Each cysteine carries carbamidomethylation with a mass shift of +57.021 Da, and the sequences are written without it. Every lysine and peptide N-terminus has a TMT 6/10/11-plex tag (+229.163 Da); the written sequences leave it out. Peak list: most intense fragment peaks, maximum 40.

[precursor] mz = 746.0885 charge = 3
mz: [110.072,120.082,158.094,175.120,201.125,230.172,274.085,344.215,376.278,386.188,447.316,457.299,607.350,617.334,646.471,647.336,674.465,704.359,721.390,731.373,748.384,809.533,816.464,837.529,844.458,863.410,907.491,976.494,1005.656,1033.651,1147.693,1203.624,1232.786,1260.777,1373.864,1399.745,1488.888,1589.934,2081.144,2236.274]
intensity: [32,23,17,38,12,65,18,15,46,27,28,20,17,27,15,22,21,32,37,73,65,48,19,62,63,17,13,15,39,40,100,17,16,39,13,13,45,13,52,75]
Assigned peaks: y1 (175.120); y5 (647.336); y6 (748.384); y7 (863.410); y8 (976.494); y10 (1203.624); y12 (1399.745); b2 (674.465); b3 (837.529); b5 (1033.651); b6 (1147.693); b7 (1260.777); b8 (1373.864); b9 (1488.888); b10 (1589.934); y1-17 (158.094); y3-17 (386.188); a2 (646.471); a3 (809.533); a5 (1005.656); a7 (1232.786); parent (2236.274); F immonium (120.082); cleaved tag (230.172)
Proposed peptides:
1. SKYPVNLLDTPFPMR (0.99)
Elemental formula: C98[13C]8H168N22[15N]2O26S
Calculated monoisotopic mass: 2235.2491 Da
Precursor mass error: -2.4 ppm
Share of listed intensity explained: 63%
Bonds covered: 9 of 14
From protein: Isoleucine--tRNA ligase (ileS, Q0K7A0)
Residues: 12-26
Precursor neutral mass: 2235.244 Da
Residues whose order the peaks leave open: S1-K2, P4-V5, P11-M14

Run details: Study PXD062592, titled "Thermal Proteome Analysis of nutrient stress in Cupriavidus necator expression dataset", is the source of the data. Taxonomy: Cupriavidus necator H16. Proteins were cut into peptides with trypsin. For these measurements the instrument was Q Exactive. Fragments with a clear isotope pattern were recalculated as singly charged ions.